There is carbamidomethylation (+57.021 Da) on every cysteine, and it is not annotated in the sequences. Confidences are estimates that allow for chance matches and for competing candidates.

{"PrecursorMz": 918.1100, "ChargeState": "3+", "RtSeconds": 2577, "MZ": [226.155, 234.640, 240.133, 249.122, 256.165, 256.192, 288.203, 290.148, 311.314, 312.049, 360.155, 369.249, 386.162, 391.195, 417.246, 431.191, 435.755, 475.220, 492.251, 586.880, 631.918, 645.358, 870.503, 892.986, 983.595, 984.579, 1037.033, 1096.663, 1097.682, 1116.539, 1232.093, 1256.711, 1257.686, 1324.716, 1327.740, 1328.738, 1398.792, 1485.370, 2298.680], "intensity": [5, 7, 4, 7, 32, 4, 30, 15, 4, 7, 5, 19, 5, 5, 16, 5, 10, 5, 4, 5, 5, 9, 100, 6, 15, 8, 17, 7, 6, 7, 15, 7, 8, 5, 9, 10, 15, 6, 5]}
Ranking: {"AAFTECCQ(deam)AADKAACLLPKLDELR": "highly likely, 95%"}
Modified residues: deamidation on Q8; Theoretical neutral mass: 2751.3030 Da; Explained intensity: 64%; Bonds covered: 12 of 23; Observed mass: 2751.308 Da
Annotated peaks: y7 (870.503); y2 (288.203); y18++ (1037.033); y3 (417.246); y8 (983.595); y12 (1398.792); y21++ (1232.093); b3 (290.148); y7++ (435.755); y11 isotope (1328.738); y11 (1327.740); y5 (645.358); FT internal (249.122); y10 (1256.711); y9 (1096.663); b4 (391.195); PK internal (226.155)

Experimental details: The sample originates from Homo sapiens. Conditions of this sample: material: lung tissue; clinical group: lung squamous cell carcinoma tumor; method: label-free LC-MS/MS, Q Exactive, basic reversed-phase fractionation; fraction: bRPLC fraction 05. Proteins were proteolysed with trypsin. Fragmentation = HCD.